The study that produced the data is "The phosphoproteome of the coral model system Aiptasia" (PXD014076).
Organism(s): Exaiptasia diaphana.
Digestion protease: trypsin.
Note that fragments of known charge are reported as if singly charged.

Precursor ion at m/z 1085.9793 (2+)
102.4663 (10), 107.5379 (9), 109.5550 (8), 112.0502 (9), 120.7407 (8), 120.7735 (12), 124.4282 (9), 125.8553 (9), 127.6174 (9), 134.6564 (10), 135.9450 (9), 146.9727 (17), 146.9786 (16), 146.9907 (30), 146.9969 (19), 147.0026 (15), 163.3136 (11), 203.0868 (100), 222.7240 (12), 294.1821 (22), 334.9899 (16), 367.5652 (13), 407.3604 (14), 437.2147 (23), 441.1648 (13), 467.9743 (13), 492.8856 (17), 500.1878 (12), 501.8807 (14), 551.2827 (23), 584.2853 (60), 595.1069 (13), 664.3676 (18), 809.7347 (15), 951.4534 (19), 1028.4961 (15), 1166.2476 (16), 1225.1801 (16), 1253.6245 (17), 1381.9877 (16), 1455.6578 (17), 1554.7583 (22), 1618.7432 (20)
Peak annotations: 294.1821 is y(2), 551.2827 is y(4), 664.3676 is y(5), 1253.6245 is y(10), 1554.7583 is y(13)-CH4SO
Best hit: ATS[Phospho]NVFAM[Oxidation]FDQAQIQEFK
Match probability: 55%
Other candidates: AT[Phospho]SNVFAM[Oxidation]FDQAQIQEFK - 30%; AT[Phospho]SNVFAMFDQSQIQEFK - 5%